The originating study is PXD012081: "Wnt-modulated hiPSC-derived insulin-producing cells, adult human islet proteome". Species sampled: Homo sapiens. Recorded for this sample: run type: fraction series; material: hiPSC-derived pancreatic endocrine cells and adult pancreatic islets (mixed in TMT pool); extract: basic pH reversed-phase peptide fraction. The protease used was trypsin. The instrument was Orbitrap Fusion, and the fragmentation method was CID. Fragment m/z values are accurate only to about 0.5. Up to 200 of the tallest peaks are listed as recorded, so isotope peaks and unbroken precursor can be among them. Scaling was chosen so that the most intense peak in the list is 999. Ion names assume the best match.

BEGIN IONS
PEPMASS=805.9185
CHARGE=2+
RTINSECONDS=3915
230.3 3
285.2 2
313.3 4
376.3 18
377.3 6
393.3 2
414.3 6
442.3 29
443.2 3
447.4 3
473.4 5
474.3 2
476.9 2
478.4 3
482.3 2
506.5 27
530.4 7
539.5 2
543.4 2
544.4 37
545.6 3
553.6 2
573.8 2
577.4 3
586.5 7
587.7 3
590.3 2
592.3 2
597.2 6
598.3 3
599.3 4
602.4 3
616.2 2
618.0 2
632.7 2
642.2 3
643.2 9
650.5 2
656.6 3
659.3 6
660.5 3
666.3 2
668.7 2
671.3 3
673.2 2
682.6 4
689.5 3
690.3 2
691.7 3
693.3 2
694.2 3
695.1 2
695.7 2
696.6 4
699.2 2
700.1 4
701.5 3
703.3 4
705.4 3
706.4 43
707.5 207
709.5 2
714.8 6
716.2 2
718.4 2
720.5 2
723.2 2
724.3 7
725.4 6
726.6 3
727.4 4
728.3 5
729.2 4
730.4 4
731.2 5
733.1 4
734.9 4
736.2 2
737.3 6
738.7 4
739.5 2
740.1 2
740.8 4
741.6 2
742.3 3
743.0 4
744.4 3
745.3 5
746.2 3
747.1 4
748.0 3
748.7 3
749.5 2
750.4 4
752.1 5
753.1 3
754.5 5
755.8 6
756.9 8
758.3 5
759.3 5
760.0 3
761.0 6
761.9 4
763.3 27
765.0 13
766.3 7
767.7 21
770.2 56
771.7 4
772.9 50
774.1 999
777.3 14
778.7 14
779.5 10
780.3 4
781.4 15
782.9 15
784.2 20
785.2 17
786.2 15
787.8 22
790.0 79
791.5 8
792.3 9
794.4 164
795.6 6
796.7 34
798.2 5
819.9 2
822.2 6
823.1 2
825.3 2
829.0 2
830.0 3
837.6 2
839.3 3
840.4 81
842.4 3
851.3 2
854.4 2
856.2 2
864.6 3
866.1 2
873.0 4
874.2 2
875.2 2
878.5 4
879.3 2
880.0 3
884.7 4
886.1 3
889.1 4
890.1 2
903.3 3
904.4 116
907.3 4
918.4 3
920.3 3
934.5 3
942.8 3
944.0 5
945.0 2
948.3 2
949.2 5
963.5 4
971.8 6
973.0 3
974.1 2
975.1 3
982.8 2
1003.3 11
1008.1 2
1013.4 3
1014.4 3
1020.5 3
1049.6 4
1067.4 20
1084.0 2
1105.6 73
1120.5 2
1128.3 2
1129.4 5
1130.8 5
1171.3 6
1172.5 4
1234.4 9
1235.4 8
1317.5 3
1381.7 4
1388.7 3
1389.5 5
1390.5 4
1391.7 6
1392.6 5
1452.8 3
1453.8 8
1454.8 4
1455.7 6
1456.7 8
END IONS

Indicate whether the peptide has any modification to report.
Yes. On the peptide: a TMT 6/10/11-plex tag on the N-terminus, oxidation on M1 and a TMT 6/10/11-plex tag on K9.

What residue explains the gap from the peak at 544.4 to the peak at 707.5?
For a gap of 163.1, the match is tyrosine (Y), with residue mass 163.1.

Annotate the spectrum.
707.5 y_4, 904.4 b_5, 1105.6 y_7, 544.4 y_3, 506.5 b_2, 545.6 y_3 isotope

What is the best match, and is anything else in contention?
{"[TMT6plex]-M[Oxidation]EPWDYPAK[TMT6plex]": "99%"}

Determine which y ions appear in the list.
y3, y4 and y7.

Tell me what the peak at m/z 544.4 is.
The ion observed at m/z 544.4 is y_3. It represents the last 3 residues (PAK), charge 1+.

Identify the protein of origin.
Small ribosomal subunit protein mS34 (MRPS34, P82930), residues 198 to 206.